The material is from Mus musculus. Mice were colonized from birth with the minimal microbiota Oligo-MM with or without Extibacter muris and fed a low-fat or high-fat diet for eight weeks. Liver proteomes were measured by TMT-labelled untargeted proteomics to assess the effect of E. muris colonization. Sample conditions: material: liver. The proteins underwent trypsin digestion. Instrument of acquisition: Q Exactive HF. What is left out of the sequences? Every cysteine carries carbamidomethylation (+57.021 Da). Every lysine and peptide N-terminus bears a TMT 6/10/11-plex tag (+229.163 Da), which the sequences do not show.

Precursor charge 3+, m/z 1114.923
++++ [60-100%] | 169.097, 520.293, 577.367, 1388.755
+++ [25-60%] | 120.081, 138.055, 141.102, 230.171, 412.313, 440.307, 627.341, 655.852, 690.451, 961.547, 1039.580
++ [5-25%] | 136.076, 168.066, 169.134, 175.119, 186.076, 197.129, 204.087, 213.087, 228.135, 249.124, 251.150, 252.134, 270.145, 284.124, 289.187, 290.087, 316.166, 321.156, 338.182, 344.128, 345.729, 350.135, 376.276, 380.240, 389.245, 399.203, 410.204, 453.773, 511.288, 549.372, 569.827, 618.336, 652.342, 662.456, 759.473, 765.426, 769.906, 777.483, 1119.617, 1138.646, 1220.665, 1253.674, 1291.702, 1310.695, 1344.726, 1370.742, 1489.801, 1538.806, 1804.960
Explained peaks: y1 +R (175.119); y2 +Y (338.182); y6 (652.342); y7 +L (765.426); y9 +PV (961.547); y11 +GT (1119.617); y12 +T (1220.665); y13 +A (1291.702); y14 +P (1388.755); y15 +T (1489.801); y18 +PAF (1804.960); b2 +PI (440.307); b3 +H (577.367); b3++ (289.187); b4 +L (690.451); b4++ (345.729); b5 +S (777.483); b5++ (389.245); b7 +FD (1039.580); b7++ (520.293); b8 +V (1138.646); b8++ (569.827); b9 +D (1253.674); b9++ (627.341); b10 +G (1310.695); b10++ (655.852); b12 +LD (1538.806); b12++ (769.906); y2-NH3 (321.156); y14-H2O (1370.742); b5-H2O (759.473); b5-H2O++ (380.240); b6-H2O++ (453.773); b7-H2O++ (511.288); b9-H2O++ (618.336); a2 (412.313); a3 (549.372); a4 (662.456); int PA-CO (141.102); int PA (169.097); int PV-CO (169.134); int PV (197.129); int DP (213.087); int LGG (228.135); int FT (249.124); int IH (251.150); int TPA-H2O (252.134); int TPA (270.145); int DPA (284.124); int PAF (316.166); int SFD (350.135); F immonium (120.081); Y immonium (136.076); whole tag (230.171)
Best match: PIHLSFDVDGLDPAFTPATGTPVLGGLSYR, probability 99%
Modified residues: only the fixed ones
Formula: C151[13C]4H237N36[15N]O45
Theoretical neutral mass: 3341.7499 Da
Backbone bonds with an ion: 19 of 29
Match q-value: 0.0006
Source protein: Arginase-1 (Arg1, Q61176)
Organism: Mus musculus
Order taken from the database: P1-I2, F6-D7, L11-D12, P13-F15, G20-T21, P22-V23, G25-S28